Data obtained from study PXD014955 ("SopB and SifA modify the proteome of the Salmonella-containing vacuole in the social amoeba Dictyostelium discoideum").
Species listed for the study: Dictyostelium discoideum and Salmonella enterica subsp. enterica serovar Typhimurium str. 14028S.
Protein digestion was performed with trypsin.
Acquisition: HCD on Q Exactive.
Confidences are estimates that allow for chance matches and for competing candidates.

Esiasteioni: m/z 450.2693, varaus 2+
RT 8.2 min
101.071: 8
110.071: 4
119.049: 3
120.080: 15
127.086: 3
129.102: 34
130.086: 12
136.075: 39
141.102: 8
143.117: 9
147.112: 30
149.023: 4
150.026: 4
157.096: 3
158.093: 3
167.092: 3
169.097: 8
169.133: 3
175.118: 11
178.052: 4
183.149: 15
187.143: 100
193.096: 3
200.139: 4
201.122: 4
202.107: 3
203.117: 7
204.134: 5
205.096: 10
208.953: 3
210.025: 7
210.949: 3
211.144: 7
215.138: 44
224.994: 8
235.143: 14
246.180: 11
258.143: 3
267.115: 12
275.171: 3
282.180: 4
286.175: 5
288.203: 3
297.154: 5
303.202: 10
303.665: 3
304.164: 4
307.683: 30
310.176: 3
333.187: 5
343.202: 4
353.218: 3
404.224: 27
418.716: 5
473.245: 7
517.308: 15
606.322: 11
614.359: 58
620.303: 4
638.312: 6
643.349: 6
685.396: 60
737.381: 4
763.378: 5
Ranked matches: {"TIAPIAASR": "confident, 99%"}
Chemical formula: C39H70N12O12 | Precursor error: +0.5 ppm | Share of listed intensity explained: 54% | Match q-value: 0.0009 | Protein: Peroxisomal multifunctional enzyme A (mfeA, Q9NKW1) | Protein positions: 189-197 | Organism: Dictyostelium discoideum | Measured neutral mass: 898.524 Da | Order not shown by the fragments: T1-I2, A7-S8
Fragment ions:
101.071: 8 [unknown]
110.071: 4 [unknown]
119.049: 3 [unknown]
120.080: 15 [unknown]
127.086: 3 [unknown]
129.102: 34 [unknown]
130.086: 12 [unknown]
136.075: 39 [unknown]
141.102: 8 [internal AP-CO]
143.117: 9 [unknown]
147.112: 30 [unknown]
149.023: 4 [unknown]
150.026: 4 [unknown]
157.096: 3 [unknown]
158.093: 3 [y1-NH3]
167.092: 3 [unknown]
169.097: 8 [internal AP]
169.133: 3 [unknown]
175.118: 11 [y1]
178.052: 4 [unknown]
183.149: 15 [internal PI-CO]
187.143: 100 [a2]
193.096: 3 [unknown]
200.139: 4 [unknown]
201.122: 4 [unknown]
202.107: 3 [unknown]
203.117: 7 [unknown]
204.134: 5 [unknown]
205.096: 10 [unknown]
208.953: 3 [unknown]
210.025: 7 [unknown]
210.949: 3 [unknown]
211.144: 7 [internal PI]
215.138: 44 [b2]
224.994: 8 [unknown]
235.143: 14 [unknown]
246.180: 11 [unknown]
258.143: 3 [unknown]
267.115: 12 [unknown]
275.171: 3 [unknown]
282.180: 4 [internal IAP]
286.175: 5 [b3]
288.203: 3 [unknown]
297.154: 5 [unknown]
303.202: 10 [unknown]
303.665: 3 [unknown]
304.164: 4 [unknown]
307.683: 30 [y6++]
310.176: 3 [unknown]
333.187: 5 [y3]
343.202: 4 [y7++]
353.218: 3 [internal APIA]
404.224: 27 [y4]
418.716: 5 [unknown]
473.245: 7 [unknown]
517.308: 15 [y5]
606.322: 11 [unknown]
614.359: 58 [y6]
620.303: 4 [unknown]
638.312: 6 [unknown]
643.349: 6 [unknown]
685.396: 60 [y7]
737.381: 4 [unknown]
763.378: 5 [unknown]